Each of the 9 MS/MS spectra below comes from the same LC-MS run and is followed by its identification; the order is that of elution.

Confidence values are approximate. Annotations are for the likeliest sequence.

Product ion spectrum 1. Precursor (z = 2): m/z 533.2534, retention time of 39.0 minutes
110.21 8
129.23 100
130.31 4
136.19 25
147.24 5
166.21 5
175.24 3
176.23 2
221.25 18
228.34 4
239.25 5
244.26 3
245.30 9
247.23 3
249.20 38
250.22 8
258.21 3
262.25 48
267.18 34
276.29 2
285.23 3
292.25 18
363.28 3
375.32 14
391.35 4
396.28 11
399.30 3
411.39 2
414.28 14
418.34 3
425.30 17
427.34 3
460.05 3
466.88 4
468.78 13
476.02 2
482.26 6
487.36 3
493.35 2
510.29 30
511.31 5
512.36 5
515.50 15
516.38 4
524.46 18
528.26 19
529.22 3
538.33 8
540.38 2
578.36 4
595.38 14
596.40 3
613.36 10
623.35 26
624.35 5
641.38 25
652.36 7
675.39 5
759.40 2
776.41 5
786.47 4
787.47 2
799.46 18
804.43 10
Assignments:
110.21 imm(H)
136.19 imm(Y)
239.25 a(2)
244.26 y(2)-H2O
249.20 b(2)-H2O
262.25 y(2)
267.18 b(2)
396.28 b(3)-H2O
414.28 b(3)
425.30 y(3)
468.78 y(7)^2+
510.29 b(4)-H2O
524.46 precursor-H2O^2+
528.26 b(4)
529.22 b(4) M+1
538.33 y(4)
613.36 a(5)
623.35 b(5)-H2O
641.38 b(5)
652.36 y(5)
776.41 a(6)
786.47 b(6)-H2O
799.46 y(6)
804.43 b(6)
Top candidate: EHFNIYKD, probability 99%
Theoretical neutral mass: 1064.4927 Da; Observed mass: 1064.492 Da

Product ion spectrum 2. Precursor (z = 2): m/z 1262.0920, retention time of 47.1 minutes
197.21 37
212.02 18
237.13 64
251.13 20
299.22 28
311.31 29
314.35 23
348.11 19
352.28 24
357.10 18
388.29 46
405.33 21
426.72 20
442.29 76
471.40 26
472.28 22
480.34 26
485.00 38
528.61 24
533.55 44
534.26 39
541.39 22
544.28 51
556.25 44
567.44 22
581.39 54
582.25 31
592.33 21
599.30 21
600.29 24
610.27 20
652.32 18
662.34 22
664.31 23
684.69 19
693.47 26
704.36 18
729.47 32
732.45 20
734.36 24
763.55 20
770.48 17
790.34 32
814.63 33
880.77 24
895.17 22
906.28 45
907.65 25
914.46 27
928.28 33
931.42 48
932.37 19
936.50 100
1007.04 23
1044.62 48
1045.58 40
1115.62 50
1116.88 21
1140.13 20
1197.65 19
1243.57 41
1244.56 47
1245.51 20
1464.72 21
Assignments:
237.13 a(2)
352.28 b(3)
442.29 y(4)
556.25 y(5)
652.32 b(6)
693.47 y(6)
907.65 y(8)
936.50 y(17)^2+
1044.62 y(9)
1045.58 y(9) M+1
1115.62 y(10)
1244.56 y(11)
1245.51 y(11) M+1
Top candidate: TYSANDPEQASDEAHTIHNPVVK, probability 90%
Theoretical neutral mass: 2522.1674 Da; Observed mass: 2522.169 Da

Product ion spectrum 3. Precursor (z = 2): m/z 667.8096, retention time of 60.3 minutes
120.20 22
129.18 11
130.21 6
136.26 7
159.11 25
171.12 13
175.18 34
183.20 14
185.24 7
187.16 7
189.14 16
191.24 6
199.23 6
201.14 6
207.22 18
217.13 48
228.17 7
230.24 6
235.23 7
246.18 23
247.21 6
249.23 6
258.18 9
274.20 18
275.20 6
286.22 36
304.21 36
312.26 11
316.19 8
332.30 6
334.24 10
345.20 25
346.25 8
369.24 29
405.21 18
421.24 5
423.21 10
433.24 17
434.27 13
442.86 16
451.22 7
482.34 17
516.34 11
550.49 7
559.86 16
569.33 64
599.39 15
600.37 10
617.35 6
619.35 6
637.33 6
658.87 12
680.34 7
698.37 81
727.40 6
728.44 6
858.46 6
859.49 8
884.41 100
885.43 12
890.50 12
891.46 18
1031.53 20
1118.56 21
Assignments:
120.20 imm(F)
159.11 imm(W)
175.18 y(1)
189.14 a(2)
199.23 b(2)-H2O
217.13 b(2)
286.22 b(3)-H2O
304.21 b(3)
312.26 y(2)
369.24 y(3)
423.21 a(4)
433.24 b(4)-H2O
442.86 y(7)^2+
451.22 b(4)
482.34 y(4)
516.34 y(8)^2+
559.86 y(9)^2+
569.33 y(5)
617.35 y(10)^2+
619.35 b(5)-H2O
637.33 b(5)
658.87 precursor-H2O^2+
680.34 y(6)-H2O
698.37 y(6)
884.41 y(7)
885.43 y(7) M+1
1031.53 y(8)
1118.56 y(9)
Top candidate: TDSFWESLGHR, probability 99%
Theoretical neutral mass: 1333.6051 Da; Observed mass: 1333.605 Da

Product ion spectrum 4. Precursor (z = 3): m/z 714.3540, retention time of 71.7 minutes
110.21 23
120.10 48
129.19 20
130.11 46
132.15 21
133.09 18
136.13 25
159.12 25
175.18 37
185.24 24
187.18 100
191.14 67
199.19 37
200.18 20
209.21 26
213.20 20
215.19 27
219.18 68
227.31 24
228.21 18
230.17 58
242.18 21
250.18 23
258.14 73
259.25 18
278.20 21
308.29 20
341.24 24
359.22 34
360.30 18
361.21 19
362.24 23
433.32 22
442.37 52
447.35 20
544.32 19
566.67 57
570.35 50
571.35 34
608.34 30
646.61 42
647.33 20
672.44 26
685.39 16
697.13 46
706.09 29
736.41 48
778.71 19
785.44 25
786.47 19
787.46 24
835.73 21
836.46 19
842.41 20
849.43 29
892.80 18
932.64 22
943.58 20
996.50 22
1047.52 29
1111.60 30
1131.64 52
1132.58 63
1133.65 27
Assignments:
120.10 imm(F)
136.13 imm(Y)
159.12 imm(W)
175.18 y(1)
230.17 a(2)
258.14 b(2)
341.24 b(3)-H2O
359.22 b(3)
442.37 y(4)
566.67 y(10)^2+
570.35 y(5)
646.61 y(11)^2+
685.39 y(6)
697.13 y(12)^2+
778.71 y(13)^2+
835.73 y(14)^2+
1131.64 y(10)
Top candidate: AWTLNYTC(+57.02)PTFTDKPGIR, probability 99%
Theoretical neutral mass: 2140.0412 Da; Observed mass: 2140.040 Da

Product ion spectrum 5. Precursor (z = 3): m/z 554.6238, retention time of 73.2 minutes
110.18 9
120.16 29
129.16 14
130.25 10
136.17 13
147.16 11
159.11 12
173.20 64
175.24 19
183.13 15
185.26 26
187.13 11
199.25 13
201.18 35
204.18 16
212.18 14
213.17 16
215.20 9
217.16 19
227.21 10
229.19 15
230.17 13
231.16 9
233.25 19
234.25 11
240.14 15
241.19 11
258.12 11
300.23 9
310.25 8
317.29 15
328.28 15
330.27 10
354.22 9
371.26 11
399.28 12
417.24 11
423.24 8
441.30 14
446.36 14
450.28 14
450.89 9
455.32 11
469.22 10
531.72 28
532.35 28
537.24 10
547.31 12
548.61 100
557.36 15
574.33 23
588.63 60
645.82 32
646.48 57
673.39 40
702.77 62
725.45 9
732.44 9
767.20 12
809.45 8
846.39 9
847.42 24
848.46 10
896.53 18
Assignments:
129.16 y(1)-H2O
147.16 y(1)
173.20 a(2)
183.13 b(2)-H2O
187.13 y(2)-NH3
201.18 b(2)
204.18 y(2)
317.29 y(3)
399.28 b(4)-H2O
417.24 b(4)
446.36 y(4)
548.61 precursor-H2O^3+
557.36 y(5)-NH3
574.33 y(5)
673.39 y(6)
Top candidate: SISEISGDSLVQELGK, probability 99%
Theoretical neutral mass: 1660.8519 Da; Observed mass: 1660.850 Da

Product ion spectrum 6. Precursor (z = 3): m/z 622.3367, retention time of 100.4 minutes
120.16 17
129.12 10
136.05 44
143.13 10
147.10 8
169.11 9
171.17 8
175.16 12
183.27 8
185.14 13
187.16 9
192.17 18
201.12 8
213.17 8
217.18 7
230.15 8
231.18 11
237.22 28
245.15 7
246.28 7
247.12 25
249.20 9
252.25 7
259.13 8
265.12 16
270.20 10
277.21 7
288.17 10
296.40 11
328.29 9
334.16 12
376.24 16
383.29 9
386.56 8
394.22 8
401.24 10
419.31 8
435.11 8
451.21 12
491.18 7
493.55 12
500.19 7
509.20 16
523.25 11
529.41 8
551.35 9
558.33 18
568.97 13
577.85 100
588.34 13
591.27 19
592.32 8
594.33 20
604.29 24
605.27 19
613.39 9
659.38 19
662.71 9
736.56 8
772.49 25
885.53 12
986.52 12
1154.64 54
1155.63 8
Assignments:
120.16 imm(F)
136.05 imm(Y)
175.16 y(1)
237.22 a(2)
247.12 b(2)-H2O
265.12 b(2)
270.20 y(2)-H2O
288.17 y(2)
376.24 b(3)-H2O
394.22 b(3)
451.21 y(3)
523.25 b(4)-H2O
529.41 y(9)^2+
568.97 y(10)-H2O^2+
577.85 y(10)^2+
588.34 y(4)
604.29 b(11)^2+
659.38 y(5)
736.56 y(13)^2+
772.49 y(6)
885.53 y(7)
986.52 y(8)
1154.64 y(10)
1155.63 y(10) M+1
Top candidate: YTEFGIPATILAHYLR, probability 99%
Theoretical neutral mass: 1863.9883 Da; Observed mass: 1863.988 Da

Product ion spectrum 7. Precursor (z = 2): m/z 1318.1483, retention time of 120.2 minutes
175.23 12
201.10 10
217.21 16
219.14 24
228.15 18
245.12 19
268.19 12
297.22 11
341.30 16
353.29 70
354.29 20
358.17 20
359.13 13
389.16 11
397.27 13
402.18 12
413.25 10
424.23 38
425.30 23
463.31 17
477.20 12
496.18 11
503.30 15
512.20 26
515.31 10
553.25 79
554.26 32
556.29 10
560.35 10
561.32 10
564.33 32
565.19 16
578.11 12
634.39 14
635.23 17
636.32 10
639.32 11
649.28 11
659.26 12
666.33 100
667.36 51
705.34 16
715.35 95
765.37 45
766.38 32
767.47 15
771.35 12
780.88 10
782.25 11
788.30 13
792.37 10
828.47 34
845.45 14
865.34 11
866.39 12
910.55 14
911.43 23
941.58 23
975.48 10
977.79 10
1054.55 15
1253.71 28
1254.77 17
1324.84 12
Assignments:
175.23 y(1)
201.10 b(2)-H2O
219.14 b(2)
389.16 y(3)
463.31 b(4)
503.30 y(4)
705.34 b(6)-H2O
715.35 y(6)
828.47 y(7)
941.58 y(8)
1054.55 y(9)
1254.77 y(11)
Top candidate: AM(+15.99)PFLFEAVDDEAELLLPDNLTR, probability 90%
Theoretical neutral mass: 2634.2887 Da; Observed mass: 2634.282 Da

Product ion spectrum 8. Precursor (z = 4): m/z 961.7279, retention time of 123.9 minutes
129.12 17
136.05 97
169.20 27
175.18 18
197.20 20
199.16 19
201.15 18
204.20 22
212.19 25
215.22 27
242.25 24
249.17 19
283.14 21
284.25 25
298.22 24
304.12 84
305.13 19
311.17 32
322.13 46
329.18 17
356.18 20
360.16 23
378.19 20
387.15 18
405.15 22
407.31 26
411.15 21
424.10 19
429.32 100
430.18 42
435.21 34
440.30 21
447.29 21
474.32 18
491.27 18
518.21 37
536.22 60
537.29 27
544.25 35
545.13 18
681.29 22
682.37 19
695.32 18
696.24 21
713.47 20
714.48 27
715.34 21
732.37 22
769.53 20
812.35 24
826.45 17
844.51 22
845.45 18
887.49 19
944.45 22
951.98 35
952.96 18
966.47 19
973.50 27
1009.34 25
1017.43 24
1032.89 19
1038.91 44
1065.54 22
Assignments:
129.12 y(1)-H2O
136.05 imm(Y)
204.20 y(2)
215.22 y(4)^2+
304.12 b(3)-H2O
322.13 b(3)
429.32 y(4)
435.21 b(4)
518.21 b(5)-H2O
536.22 b(5)
537.29 b(5) M+1
544.25 y(5)
681.29 y(6)
732.37 b(7)
844.51 y(7)
887.49 y(15)^2+
951.98 y(16)^2+
973.50 y(8)
Top candidate: ASYITPVPGGVGPM(+15.99)TVATLIENTLQAC(+57.02)IEYHDPQGK, probability 90%
Theoretical neutral mass: 3842.8859 Da; Observed mass: 3842.882 Da

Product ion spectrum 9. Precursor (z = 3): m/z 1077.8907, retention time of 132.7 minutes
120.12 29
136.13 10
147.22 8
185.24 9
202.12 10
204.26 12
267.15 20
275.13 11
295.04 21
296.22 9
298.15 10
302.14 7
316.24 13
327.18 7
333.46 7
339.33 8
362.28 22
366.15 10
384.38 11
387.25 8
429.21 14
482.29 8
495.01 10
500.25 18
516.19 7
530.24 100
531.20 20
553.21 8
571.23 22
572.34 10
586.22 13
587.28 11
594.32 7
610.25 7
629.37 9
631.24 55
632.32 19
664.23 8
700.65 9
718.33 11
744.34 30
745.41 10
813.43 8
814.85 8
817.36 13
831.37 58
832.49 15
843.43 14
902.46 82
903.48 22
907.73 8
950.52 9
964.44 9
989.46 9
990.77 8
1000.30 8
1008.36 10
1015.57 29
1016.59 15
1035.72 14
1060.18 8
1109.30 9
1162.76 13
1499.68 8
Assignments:
120.12 imm(F)
136.13 imm(Y)
147.22 y(1)
204.26 y(2)
267.15 a(2)
275.13 y(3)
295.04 b(2)
316.24 y(7)^2+
362.28 y(4)
366.15 b(3)
530.24 y(6)
531.20 y(6) M+1
629.37 a(5)
631.24 y(7)
632.32 y(7) M+1
744.34 y(8)
745.41 y(8) M+1
813.43 b(7) or y(9)-H2O
831.37 y(9)
832.49 y(9) M+1
902.46 y(10)
903.48 y(10) M+1
964.44 b(17)^2+
1000.30 b(18)^2+
1015.57 y(11)
1016.59 y(11) M+1
1035.72 b(19)^2+
1109.30 y(22)^2+ or b(20)^2+
1162.76 y(12)
1499.68 b(13)
Top candidate: FFAQYGVTTTHFVPSMLAAFIASLTPASAGK, probability 99%
Theoretical neutral mass: 3230.6474 Da; Observed mass: 3230.650 Da

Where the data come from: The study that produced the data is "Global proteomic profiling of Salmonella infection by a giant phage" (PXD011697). The sample was taken from Salmonella phage SPN3US. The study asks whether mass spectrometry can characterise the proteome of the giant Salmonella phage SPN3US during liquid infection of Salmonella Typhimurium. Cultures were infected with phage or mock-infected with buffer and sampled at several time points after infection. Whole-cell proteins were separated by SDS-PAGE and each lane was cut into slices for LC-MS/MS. Sample details: material: cells; medium: M9CA medium with glucose. Cleaved with trypsin. Note that the instrument was Orbitrap Fusion Lumos. Fragment m/z values are accurate only to about 0.5.